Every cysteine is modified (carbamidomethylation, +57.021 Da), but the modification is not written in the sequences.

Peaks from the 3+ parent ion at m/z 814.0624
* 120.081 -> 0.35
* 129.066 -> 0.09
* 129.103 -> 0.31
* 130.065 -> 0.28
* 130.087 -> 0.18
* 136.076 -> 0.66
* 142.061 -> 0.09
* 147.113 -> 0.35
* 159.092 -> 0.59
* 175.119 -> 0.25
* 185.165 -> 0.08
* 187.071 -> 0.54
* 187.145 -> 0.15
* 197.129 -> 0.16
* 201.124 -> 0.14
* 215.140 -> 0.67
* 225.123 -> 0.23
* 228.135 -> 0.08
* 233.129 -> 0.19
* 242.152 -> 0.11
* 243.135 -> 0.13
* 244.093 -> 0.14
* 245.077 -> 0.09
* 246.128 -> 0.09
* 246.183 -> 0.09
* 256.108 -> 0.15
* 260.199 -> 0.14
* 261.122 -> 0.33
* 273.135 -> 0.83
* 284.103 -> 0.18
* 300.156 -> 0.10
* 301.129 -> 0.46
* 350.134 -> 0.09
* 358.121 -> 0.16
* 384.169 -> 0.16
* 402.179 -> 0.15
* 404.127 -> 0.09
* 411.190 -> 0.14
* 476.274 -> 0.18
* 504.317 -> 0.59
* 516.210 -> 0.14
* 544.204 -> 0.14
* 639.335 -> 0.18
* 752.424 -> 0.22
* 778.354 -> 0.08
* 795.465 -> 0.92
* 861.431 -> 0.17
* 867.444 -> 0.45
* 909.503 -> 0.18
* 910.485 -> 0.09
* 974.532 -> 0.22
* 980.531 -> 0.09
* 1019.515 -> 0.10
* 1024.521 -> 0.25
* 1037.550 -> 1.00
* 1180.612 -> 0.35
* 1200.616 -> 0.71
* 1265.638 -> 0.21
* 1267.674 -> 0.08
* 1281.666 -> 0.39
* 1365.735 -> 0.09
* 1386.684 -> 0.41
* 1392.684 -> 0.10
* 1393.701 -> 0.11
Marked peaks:
| m/z | ion |
|---|---|
| 147.113 | y1 +K |
| 260.199 | y2 +I |
| 504.317 | y4 +PF |
| 795.465 | y7 +PGH |
| 909.503 | y8 +N |
| 1024.521 | y9 +D |
| 1180.612 | y11 +GV |
| 1281.666 | y12 +T |
| 301.129 | b2 +NW |
| 402.179 | b3 +T |
| 129.103 | y1-H2O |
| 130.087 | y1-NH3 |
| 1392.684 | y13-NH3 |
| 284.103 | b2-NH3 |
| 384.169 | b3-H2O |
| 273.135 | a2 |
| 404.127 | int. DQC |
| 120.081 | immonium F |
| 159.092 | immonium W |
Proposed peptide: NWTLDQCIQTGVDNPGHPFIK, probability 0.99
Molecular formula: C108H162N30O33S
Calculated monoisotopic mass: 2439.1641 Da
Precursor error: +0.5 ppm
Explained intensity: 40%
Cleavages seen: 10 of 20
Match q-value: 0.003
Protein: Creatine kinase S-type, mitochondrial (ckmt2a, A0A2R9YJH5)
Position in protein: 83-103
Observed mass: 2439.165 Da
Cleavage: one end was not made by the enzyme

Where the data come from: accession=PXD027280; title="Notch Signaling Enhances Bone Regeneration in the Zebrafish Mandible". The sample under study is from Danio rerio. Digest: trypsin. The measurements were made on Q Exactive HF. The peak lists were processed by MaxQuant, which moves fragments of known charge to their 1+ m/z.